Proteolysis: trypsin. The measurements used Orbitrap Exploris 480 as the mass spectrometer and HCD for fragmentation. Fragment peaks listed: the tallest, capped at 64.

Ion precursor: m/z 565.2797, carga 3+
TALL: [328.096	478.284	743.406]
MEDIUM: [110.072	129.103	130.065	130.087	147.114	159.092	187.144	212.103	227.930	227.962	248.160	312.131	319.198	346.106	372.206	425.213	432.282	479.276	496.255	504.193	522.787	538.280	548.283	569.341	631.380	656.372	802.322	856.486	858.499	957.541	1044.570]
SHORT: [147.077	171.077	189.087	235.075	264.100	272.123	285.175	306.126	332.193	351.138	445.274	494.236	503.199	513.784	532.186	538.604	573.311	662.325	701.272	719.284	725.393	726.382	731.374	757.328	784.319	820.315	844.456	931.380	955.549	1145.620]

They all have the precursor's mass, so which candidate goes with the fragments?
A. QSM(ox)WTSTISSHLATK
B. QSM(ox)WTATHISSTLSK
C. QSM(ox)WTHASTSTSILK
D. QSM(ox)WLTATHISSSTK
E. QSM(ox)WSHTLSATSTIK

Select A (QSM(ox)WTSTISSHLATK).

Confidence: secure, 99%
Explained peaks: 147.114 (y1); 248.160 (y2); 319.198 (y3); 432.282 (y4); 569.341 (y5); 285.175 (y5^2+); 656.372 (y6); 743.406 (y7); 372.206 (y7^2+); 856.486 (y8); 957.541 (y9); 479.276 (y9^2+); 1044.570 (y10); 522.787 (y10^2+); 1145.620 (y11); 573.311 (y11^2+); 129.103 (y1-H2O); 130.087 (y1-NH3); 725.393 (y7-H2O); 726.382 (y7-NH3); 513.784 (y10-H2O^2+); 346.106 (b3-NH3); 532.186 (b4-NH3); 719.284 (b6-H2O); 171.077 (int. TS-H2O); 189.087 (int. TS); 235.075 (int. SM(ox)); 312.131 (int. SSH); 425.213 (int. ISSH); 110.072 (imm H); 159.092 (imm W)